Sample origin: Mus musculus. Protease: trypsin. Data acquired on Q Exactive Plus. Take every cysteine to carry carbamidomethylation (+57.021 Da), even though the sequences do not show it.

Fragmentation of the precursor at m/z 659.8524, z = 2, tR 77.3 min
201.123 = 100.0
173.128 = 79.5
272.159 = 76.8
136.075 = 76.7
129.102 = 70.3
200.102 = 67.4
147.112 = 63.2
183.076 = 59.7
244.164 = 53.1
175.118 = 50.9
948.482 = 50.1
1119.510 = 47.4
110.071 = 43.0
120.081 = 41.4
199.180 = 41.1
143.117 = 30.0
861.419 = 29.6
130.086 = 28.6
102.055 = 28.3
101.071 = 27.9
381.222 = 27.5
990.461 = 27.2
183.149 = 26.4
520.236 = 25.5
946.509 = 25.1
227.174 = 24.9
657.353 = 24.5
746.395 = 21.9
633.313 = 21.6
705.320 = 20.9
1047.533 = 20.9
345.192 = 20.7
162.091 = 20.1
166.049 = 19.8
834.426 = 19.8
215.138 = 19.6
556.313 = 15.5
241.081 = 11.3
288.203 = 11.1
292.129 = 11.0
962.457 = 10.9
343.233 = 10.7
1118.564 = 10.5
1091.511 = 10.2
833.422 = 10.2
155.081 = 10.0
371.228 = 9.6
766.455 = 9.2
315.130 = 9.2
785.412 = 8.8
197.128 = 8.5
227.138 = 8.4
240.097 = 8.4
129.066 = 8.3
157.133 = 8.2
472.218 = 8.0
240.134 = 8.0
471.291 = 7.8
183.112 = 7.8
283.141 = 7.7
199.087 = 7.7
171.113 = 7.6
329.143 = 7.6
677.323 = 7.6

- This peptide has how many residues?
  Residues: 12.

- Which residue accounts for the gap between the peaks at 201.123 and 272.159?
  Difference 71.036, in line with alanine (A) (residue mass 71.037).

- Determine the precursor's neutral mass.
  A neutral mass of 1317.690 Da follows from (m/z − 1.00728) × 2.

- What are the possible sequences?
  * SLAVYQADQVPK [near certain, 99%]

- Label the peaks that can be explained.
  101.071  imm Q
129.102  y1-18
130.086  y1-17
136.075  imm Y
147.112  y1
173.128  a2
183.112  b2-18
201.123  b2
227.138  y2-17
244.164  y2
272.159  b3
315.130  internal QAD
343.233  y3
371.228  b4
471.291  y4
657.353  y6
785.412  y7
948.482  y8
1047.533  y9

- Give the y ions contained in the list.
  y1, y2, y3, y4, y6, y7, y8 and y9.

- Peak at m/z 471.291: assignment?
  At m/z 471.291 the ion is y4, which denotes the last 4 residues (QVPK), charge 1+.

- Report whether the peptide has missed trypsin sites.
  Count: 0.

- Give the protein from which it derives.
  Ectopic P granules protein 5 homolog (Epg5, Q80TA9), residues 404 to 415.